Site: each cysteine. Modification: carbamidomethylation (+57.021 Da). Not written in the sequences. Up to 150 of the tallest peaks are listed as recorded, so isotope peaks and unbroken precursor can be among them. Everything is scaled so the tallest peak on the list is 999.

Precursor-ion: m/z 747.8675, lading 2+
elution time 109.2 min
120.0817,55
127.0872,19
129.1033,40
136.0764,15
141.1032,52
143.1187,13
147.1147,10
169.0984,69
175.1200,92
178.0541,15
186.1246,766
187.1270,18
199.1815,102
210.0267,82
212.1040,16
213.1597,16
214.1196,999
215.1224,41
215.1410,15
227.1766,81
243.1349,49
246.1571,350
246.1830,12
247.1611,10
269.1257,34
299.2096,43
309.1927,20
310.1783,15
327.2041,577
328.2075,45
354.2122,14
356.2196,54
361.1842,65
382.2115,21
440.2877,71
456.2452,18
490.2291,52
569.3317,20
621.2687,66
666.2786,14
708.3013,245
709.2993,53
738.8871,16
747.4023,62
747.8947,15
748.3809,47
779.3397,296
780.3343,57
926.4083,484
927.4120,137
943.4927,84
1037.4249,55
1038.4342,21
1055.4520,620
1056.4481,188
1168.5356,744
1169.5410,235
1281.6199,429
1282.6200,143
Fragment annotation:
- 175.12: y1 +R
- 246.16: y2 +A
- 361.18: y3 +D
- 490.23: y4 +E
- 621.27: y5 +M
- 708.30: y6 +S
- 779.34: y7 +A
- 926.41: y8 +F
- 1055.45: y9 +E
- 1168.54: y10 +I
- 1281.62: y11 +I
- 214.12: b2 +NV
- 327.20: b3 +I
- 440.29: b4 +I
- 569.33: b5 +E
- 309.19: b3-H2O
- 310.18: b3-NH3
- 186.12: a2
- 299.21: a3
- 199.18: int. II-CO
- 213.16: int. VI
- 215.14: int. IE-CO
- 227.18: int. II
- 243.13: int. IE
- 356.22: int. IIE
- 120.08: immonium F
- 187.13: a2 iso1
- 215.12: b2 iso1
- 247.16: y2 iso1
- 328.21: b3 iso1
- 709.30: y6 iso1
- 927.41: y8 iso1
- 1056.45: y9 iso1
- 1169.54: y10 iso1
- 1282.62: y11 iso1
Peptide call: NVIIEFASMEDAR
Certainty: 99%
Mods: none
Elemental formula: C64H103N17O22S
Calculated monoisotopic mass: 1493.7184 Da
Error: +1.3 ppm
Intensity explained: 90%
Cleavages seen: 11 of 12
Observed mass: 1493.720 Da
Order not shown by the fragments: N1-V2

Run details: For digestion, trypsin was used. Spectra were acquired on Q Exactive.